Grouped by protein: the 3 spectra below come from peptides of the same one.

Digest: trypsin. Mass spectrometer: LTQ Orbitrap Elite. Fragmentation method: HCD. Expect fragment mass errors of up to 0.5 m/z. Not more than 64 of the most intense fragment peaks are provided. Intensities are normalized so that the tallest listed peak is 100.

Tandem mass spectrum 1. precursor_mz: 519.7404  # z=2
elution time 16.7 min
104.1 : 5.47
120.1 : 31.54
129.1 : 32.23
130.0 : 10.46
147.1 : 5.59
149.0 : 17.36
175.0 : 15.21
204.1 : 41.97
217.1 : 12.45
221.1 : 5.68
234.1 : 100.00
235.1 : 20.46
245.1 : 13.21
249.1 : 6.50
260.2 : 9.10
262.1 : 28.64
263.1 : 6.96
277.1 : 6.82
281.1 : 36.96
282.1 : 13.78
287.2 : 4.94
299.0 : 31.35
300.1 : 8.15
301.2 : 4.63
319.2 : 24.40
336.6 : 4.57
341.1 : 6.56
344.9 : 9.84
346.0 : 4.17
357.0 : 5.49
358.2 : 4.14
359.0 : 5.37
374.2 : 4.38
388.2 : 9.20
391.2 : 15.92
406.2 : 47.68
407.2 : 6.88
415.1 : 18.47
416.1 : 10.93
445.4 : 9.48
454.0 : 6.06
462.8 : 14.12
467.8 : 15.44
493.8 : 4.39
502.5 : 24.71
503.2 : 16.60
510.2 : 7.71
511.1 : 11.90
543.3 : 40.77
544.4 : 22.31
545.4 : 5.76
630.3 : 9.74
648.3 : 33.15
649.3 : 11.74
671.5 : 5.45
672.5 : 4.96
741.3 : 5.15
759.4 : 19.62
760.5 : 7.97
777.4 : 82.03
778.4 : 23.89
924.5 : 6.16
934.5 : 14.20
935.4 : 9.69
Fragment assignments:
y1	147.1
y2	204.1
y3	319.2
y4	406.2
y5^2	260.2
y6	648.3
y7	777.4
y8	924.5
y8^2	462.8
b2	262.1
b3	391.2
y1-H2O	129.1
y4-H2O	388.2
y6-H2O	630.3
y7-H2O	759.4
b2-NH3	245.1
b3-NH3	374.2
b4-NH3	503.2
a2	234.1
F immonium	120.1
y4 iso1	407.2
y6 iso1	649.3
y7-H2O iso1	760.5
y7 iso1	778.4
Candidate: NFEEISDGK
ID confidence: secure

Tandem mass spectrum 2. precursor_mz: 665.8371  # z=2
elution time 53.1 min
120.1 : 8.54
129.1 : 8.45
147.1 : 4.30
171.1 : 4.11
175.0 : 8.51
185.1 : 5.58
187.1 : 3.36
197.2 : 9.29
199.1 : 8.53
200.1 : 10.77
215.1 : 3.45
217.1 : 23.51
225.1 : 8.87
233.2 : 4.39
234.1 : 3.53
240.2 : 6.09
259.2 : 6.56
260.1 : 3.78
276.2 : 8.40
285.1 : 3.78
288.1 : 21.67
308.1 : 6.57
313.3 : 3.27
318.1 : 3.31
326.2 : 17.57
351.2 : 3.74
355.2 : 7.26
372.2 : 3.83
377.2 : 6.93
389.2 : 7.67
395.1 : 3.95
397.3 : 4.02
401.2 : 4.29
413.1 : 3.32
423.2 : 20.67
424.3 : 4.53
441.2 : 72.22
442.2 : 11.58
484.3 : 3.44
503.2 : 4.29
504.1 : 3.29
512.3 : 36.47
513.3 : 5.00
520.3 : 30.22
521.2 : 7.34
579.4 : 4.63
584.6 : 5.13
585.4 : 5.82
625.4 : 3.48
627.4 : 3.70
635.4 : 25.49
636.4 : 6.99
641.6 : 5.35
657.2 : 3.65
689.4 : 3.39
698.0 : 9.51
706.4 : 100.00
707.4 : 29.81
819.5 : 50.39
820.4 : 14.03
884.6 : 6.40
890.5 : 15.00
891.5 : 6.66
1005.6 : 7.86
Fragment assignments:
y1	175.0
y2	276.2
y3	389.2
y4	520.3
y5	635.4
y6	706.4
y7	819.5
y8	890.5
y9	1005.6
b2	225.1
b3	326.2
b4	441.2
b5	512.3
b6	625.4
y2-NH3	259.2
y3-NH3	372.2
y6-NH3	689.4
b3-H2O	308.1
b4-H2O	423.2
a2	197.2
a5	484.3
b4 iso1	442.2
b5 iso1	513.3
y4 iso1	521.2
y5 iso1	636.4
y6 iso1	707.4
y7 iso1	820.4
y8 iso1	891.5
Candidate: [Gln->pyro-Glu]-QITDAIADMLTR
ID confidence: secure

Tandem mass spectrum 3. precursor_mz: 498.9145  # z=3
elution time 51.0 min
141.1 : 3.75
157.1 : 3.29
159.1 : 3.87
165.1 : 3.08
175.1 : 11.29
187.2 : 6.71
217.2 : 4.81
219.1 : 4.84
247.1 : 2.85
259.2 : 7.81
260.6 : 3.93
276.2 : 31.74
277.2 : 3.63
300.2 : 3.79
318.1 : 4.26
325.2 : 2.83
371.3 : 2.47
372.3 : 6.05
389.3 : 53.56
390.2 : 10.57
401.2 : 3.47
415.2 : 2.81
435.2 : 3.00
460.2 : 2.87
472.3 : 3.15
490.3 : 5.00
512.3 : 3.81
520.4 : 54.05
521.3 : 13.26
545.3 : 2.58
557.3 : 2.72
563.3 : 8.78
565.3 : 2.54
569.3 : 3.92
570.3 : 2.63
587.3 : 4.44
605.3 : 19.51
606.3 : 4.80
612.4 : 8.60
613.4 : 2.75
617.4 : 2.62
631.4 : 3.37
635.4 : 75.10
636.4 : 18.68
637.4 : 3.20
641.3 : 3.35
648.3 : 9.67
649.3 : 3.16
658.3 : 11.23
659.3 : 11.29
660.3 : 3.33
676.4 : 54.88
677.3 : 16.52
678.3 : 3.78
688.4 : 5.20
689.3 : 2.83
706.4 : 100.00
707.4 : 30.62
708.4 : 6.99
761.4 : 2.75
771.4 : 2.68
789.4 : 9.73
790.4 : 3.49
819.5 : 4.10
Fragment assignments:
y1	175.1
y3	389.3
y4	520.4
y5	635.4
y6	706.4
y7	819.5
b4	490.3
b5	605.3
b6	676.4
b7	789.4
y1-H2O	157.1
y5-H2O	617.4
b5-H2O	587.3
b6-H2O	658.3
b6-NH3	659.3
b7-H2O	771.4
a6	648.3
y2 or b2	276.2
y3 iso1	390.2
y4 iso1	521.3
b5 iso1	606.3
y5 iso1	636.4
b6-NH3 iso1	660.3
b6 iso1	677.3
y6 iso1	707.4
b7 iso1	790.4
Candidate: M[Oxidation]QITDAIADMLTR
ID confidence: secure

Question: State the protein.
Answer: Small ribosomal subunit protein uS8 (rpsH, B8I7Z3, Ruminiclostridium cellulolyticum).

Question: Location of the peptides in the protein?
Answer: MQITDAIADMLTR (1-13), QITDAIADMLTR (2-13), NFEEISDGK (48-56).

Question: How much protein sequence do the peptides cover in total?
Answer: 17% coverage, from 22 of 131 residues.